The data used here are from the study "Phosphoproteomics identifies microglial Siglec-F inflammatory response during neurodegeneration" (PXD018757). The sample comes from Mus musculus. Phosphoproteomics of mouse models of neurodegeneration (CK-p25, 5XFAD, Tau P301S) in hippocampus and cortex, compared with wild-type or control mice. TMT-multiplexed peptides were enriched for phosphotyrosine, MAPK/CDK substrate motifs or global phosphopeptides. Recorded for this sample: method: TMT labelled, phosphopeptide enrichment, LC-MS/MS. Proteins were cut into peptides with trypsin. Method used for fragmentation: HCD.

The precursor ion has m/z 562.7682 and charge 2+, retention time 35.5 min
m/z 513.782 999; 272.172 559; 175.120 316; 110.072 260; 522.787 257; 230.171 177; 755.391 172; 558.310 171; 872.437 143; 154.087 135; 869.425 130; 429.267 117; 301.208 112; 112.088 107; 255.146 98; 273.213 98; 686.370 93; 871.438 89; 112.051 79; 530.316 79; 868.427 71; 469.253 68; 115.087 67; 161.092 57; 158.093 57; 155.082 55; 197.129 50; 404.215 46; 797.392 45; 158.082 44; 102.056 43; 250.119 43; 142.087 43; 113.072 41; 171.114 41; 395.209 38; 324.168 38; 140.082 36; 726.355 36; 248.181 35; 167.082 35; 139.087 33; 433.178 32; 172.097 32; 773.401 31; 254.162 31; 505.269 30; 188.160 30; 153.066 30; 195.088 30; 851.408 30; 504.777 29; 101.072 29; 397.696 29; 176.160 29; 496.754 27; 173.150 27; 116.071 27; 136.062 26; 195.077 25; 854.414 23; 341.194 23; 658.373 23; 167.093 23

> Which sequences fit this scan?
#1 (tmt)-AQEQS(ph)PR - 0.99

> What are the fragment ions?
101.072 imm Q; 102.056 imm E; 112.088 imm R-17; 158.093 y1-17; 175.120 y1; 230.171 tag ion; 254.162 y2-18; 255.146 y2-17; 272.172 y2; 273.213 a1; 301.208 b1; 341.194 y3-98; 429.267 b2; 469.253 y4-98; 513.782 precursor-98^2; 530.316 a3; 558.310 b3; 658.373 a4; 686.370 b4; 726.355 y6-98; 755.391 b5-98

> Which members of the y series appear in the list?
y1 and y2.

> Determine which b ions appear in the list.
b1, b2, b3 and b4.